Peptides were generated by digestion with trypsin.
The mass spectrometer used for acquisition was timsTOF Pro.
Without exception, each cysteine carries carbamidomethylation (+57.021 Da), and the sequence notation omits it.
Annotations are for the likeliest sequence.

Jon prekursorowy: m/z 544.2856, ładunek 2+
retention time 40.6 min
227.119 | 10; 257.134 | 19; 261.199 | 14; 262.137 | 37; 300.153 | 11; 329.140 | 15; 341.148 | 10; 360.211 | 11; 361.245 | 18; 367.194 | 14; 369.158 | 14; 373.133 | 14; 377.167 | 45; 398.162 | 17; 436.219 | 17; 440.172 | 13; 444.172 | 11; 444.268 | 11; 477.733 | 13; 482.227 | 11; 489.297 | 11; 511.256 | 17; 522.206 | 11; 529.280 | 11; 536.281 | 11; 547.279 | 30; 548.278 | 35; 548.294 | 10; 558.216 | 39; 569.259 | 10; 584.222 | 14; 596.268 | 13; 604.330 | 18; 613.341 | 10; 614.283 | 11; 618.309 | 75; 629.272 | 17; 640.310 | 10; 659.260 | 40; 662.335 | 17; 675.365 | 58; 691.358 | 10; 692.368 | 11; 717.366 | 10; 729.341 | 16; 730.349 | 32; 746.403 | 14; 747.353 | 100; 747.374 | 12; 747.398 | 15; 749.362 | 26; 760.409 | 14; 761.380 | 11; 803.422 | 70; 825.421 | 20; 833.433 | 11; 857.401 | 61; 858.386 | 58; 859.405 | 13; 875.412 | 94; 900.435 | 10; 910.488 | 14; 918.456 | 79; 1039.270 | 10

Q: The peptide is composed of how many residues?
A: A total of 10 residues.

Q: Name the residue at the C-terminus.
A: K, lysine.

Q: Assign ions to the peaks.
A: 262.137 = y2, 377.167 = y3, 618.309 = y6, 747.353 = y7, 875.412 = y8, 729.341 = y7-H2O, 857.401 = y8-H2O, 858.386 = y8-NH3

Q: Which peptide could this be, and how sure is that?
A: VLQEAGIDDK (confident)
Likely interfering peptide: GIDGAADQTIK (2+), giving 361.245 = y3, 604.330 = y5, 675.365 = y6, 746.403 = y7, 803.422 = y8, 918.456 = y9